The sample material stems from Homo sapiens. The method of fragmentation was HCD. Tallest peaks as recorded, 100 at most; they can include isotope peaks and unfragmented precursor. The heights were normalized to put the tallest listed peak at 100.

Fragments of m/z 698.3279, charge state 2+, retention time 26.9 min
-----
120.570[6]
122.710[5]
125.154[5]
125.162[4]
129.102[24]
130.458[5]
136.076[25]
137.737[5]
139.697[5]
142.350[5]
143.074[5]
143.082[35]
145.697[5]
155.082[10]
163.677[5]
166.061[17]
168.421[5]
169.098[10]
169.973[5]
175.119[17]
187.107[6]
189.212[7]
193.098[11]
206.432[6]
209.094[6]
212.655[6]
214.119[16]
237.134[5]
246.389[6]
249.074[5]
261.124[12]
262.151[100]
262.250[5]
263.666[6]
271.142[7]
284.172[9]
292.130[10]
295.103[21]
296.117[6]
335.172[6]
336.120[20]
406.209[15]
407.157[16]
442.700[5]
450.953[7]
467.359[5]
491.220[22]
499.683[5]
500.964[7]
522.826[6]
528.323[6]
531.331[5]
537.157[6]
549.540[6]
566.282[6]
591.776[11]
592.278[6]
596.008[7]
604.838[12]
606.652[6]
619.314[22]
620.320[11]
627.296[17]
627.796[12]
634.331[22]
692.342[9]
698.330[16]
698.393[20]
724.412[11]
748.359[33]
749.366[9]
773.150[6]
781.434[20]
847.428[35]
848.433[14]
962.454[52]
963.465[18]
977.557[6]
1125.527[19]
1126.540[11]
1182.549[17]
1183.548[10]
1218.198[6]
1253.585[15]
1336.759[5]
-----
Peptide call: AAAGYDVEKNN(+0.98)SR (confidence 95%)
Formula: C57H90N18O23
Explained intensity: 56%
Order not shown by the fragments: N10-N11
Assigned peaks:
* 136.076 = imm. Y
* 143.082 = b2
* 175.119 = y1
* 214.119 = b3
* 262.151 = y2
* 271.142 = b4
* 292.130 = internal AGY
* 336.120 = internal GYD
* 407.157 = internal AGYD
* 491.220 = y4
* 591.776 = y10 2+
* 592.278 = y10 2+ M+1
* 619.314 = y5
* 620.320 = y5 M+1
* 627.296 = y11 2+
* 627.796 = y11 2+ M+1
* 698.330 = parent 2+
* 748.359 = y6
* 749.366 = y6 M+1
* 847.428 = y7
* 848.433 = y7 M+1
* 962.454 = y8
* 963.465 = y8 M+1
* 1125.527 = y9
* 1126.540 = y9 M+1
* 1182.549 = y10
* 1183.548 = y10 M+1
* 1253.585 = y11